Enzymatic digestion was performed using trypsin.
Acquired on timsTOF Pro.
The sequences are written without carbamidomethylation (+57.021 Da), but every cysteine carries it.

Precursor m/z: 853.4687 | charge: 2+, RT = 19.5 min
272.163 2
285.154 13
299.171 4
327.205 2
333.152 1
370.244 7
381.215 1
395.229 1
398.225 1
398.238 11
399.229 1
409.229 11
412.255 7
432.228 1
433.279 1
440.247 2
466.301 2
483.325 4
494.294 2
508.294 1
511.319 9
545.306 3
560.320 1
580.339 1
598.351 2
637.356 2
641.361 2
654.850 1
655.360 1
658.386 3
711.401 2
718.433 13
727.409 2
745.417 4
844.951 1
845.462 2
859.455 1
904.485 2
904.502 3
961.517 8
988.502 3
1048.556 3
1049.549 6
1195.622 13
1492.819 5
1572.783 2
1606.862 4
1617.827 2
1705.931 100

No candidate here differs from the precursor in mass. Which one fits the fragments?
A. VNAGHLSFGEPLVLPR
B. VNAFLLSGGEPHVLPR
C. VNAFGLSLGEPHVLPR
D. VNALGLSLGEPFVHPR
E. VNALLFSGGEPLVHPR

E fits best. Matched b and y ions stand at 4 for A, 14 for B, 9 for C, 9 for D and 18 for E.

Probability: 0.99
Fragment assignments:
  409.229 y3
  508.294 y4
  718.433 y6
  904.502 y8
  961.517 y9
  1048.556 y10
  1195.622 y11
  654.850 y12++
  711.401 y13++
  1492.819 y14
  1606.862 y15
  285.154 b3
  398.238 b4
  511.319 b5
  658.386 b6
  745.417 b7
  859.455 b9
  988.502 b10
  381.215 b4-NH3
  494.294 b5-NH3
  641.361 b6-NH3
  727.409 b7-H2O
  370.244 a4
  483.325 a5
  844.951 precursor-NH3++
  1705.931 precursor
  299.171 int(NAL)
  412.255 int(NALL)